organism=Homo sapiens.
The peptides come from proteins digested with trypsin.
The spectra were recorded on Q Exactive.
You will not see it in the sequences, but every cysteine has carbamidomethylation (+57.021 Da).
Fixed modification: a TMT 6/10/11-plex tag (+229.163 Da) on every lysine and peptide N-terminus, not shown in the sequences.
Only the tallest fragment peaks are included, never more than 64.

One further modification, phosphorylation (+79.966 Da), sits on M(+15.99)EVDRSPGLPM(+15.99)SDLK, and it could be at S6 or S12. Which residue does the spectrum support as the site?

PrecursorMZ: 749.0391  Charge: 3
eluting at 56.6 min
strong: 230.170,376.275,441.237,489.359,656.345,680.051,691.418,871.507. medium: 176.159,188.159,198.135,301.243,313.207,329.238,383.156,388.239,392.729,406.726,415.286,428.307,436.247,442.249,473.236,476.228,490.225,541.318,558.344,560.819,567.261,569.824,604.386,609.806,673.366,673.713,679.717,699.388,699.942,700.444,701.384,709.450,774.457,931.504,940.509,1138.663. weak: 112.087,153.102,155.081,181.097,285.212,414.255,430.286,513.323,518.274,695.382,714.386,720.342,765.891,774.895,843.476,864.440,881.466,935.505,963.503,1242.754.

Site assignment: S6 (M(+15.99)EVDRS(+79.97)PGLPM(+15.99)SDLK). Checked against y4 at 691.418 and y6 at 935.505: S6 fits, no fit for S12.

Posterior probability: 99%
Fragment annotation: 376.28 y1; 489.36 y2; 604.39 y3; 691.42 y4; 935.51 y6; 720.34 b4; 774.46 y5-CH4SO; 871.51 y6-CH4SO; 1138.66 y9-CH4SO; 442.25 b2-CH4SO; 541.32 b3-CH4SO; 656.35 b4-CH4SO; 473.24 b6-H3PO4²⁺; 112.09 immonium R-NH3; 230.17 cleaved tag